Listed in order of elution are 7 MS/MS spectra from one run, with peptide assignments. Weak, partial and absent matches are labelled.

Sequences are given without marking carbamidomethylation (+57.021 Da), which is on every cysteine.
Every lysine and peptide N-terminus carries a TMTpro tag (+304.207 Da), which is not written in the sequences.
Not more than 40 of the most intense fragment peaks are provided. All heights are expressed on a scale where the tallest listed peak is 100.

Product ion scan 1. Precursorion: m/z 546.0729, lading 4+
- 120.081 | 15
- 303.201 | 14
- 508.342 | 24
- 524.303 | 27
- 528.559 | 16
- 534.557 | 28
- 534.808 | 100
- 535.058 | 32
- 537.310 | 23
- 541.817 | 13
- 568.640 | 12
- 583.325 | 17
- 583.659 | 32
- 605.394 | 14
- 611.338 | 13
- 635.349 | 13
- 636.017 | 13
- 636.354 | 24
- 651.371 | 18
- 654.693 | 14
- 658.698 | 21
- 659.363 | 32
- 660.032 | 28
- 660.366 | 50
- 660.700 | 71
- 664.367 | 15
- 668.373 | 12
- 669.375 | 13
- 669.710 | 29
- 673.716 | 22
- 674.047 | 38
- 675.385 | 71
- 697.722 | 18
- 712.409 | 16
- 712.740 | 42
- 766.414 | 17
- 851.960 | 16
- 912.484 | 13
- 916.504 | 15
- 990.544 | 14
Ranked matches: unassigned
Observed mass: 2180.262 Da

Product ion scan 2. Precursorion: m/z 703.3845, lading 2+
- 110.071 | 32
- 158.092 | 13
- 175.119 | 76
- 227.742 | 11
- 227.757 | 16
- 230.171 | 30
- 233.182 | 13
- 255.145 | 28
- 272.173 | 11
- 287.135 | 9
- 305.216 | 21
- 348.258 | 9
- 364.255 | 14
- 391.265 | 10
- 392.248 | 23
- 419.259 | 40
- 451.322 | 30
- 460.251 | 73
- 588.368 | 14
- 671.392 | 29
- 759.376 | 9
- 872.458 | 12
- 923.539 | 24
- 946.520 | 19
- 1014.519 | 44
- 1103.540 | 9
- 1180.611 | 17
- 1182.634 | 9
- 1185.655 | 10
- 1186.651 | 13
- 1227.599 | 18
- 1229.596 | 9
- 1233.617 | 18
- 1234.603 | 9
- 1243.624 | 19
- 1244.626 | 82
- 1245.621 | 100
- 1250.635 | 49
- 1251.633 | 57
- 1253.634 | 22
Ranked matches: {"SPVVSGDTSPR": "80%", "something unlisted": "20%"}
Observed mass: 1404.754 Da
Peaks accounted for: 158.092 = y1-NH3 | 175.119 = y1 | 255.145 = y2-NH3 | 272.173 = y2 | 305.216 = tag ion | 364.255 = a1 | 392.248 = b1 | 460.251 = y4 | 588.368 = b3 | 946.520 = b7 | 1014.519 = y10

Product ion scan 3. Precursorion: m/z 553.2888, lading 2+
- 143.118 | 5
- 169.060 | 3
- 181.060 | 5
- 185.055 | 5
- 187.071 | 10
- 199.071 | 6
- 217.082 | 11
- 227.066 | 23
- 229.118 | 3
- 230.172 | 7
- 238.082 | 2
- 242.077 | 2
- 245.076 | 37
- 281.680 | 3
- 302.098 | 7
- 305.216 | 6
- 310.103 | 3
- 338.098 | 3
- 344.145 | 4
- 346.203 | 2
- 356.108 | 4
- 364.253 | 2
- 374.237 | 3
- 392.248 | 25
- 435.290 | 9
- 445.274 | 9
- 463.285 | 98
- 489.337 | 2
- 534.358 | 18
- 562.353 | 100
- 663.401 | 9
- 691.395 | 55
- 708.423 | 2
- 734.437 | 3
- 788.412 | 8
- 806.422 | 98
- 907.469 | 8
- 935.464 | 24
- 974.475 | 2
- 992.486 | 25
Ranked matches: unassigned
Observed mass: 1104.563 Da

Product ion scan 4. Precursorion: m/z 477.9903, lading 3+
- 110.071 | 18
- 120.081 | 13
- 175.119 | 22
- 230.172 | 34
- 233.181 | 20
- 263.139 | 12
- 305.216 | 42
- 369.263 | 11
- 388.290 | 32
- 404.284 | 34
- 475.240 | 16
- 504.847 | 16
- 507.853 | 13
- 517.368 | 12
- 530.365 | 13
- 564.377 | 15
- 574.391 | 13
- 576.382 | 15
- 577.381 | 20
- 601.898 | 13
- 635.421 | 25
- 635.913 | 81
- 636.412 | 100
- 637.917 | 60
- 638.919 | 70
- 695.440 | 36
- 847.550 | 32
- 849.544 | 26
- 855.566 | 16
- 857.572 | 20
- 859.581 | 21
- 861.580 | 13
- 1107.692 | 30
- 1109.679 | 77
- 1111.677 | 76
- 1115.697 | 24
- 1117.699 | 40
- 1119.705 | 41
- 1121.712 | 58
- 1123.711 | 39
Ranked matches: unidentified
Observed mass: 1430.949 Da

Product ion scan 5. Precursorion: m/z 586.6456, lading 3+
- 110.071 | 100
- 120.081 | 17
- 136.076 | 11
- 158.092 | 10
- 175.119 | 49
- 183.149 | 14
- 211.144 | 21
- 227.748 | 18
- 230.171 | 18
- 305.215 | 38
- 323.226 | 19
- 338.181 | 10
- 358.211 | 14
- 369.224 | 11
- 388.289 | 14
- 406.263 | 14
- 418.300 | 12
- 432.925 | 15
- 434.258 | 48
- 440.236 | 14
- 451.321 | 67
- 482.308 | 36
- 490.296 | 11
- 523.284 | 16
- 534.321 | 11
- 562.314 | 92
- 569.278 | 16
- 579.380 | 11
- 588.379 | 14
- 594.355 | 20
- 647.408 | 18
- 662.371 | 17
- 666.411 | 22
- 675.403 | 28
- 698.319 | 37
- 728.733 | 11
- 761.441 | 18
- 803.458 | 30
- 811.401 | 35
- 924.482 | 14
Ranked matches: unidentified
Observed mass: 1756.915 Da

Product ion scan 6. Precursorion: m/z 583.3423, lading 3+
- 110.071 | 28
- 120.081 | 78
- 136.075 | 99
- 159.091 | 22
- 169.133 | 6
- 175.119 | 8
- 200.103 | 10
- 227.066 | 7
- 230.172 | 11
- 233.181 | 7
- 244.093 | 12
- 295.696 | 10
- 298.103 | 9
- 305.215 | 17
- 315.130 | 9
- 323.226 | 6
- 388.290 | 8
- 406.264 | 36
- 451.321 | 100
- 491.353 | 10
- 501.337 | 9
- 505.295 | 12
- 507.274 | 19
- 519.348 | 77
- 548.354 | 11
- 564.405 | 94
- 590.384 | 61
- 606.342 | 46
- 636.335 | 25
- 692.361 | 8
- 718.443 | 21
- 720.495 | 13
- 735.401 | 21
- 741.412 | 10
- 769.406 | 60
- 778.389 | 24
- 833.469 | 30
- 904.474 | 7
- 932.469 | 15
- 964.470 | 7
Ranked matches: unassigned
Observed mass: 1747.005 Da

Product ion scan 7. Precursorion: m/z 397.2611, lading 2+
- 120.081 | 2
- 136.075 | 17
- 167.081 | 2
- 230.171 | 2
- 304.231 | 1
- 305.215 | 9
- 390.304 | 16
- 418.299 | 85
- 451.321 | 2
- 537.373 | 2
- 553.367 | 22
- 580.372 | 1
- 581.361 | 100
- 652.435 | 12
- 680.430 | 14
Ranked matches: no peptide assigned
Observed mass: 792.508 Da

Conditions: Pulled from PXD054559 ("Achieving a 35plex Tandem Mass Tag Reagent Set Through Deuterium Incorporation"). The sample was prepared from Homo sapiens. Conditions of this sample: material: cells. Cleaved with trypsin. The data were collected using HCD fragmentation.